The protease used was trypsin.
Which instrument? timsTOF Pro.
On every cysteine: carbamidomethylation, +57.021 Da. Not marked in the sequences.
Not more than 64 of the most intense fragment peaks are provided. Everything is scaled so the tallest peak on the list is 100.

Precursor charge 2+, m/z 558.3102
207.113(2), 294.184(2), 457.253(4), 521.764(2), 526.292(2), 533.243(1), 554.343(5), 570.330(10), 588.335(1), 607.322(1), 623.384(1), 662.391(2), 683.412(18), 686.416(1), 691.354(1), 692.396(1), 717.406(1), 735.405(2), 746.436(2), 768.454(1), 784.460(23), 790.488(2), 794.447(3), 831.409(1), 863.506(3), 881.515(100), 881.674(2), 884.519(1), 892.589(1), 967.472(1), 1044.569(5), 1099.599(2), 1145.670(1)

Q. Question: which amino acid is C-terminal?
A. Lysine, K.

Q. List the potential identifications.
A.
#1 AYPTILFYK, probability 0.99

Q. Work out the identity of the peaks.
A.
207.11: a2
570.33: y4
683.41: y5
735.41: internal PTILFY
784.46: y6
863.51: y7-H2O
881.52: y7
1044.57: y8

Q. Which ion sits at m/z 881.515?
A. Identity of m/z 881.515: y7 - the last 7 residues (PTILFYK), charge 1+.

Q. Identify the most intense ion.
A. m/z 881.515 is assigned as y7, that is, the last 7 residues (PTILFYK), charge 1+.

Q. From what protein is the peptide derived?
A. Disulfide-isomerase 5-4 protein (AM587_10016182, A0A0W8B5L3), residues 217 to 225; it is shared, with other genes numbering 3.

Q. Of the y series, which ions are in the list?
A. y4, y5, y6, y7 and y8.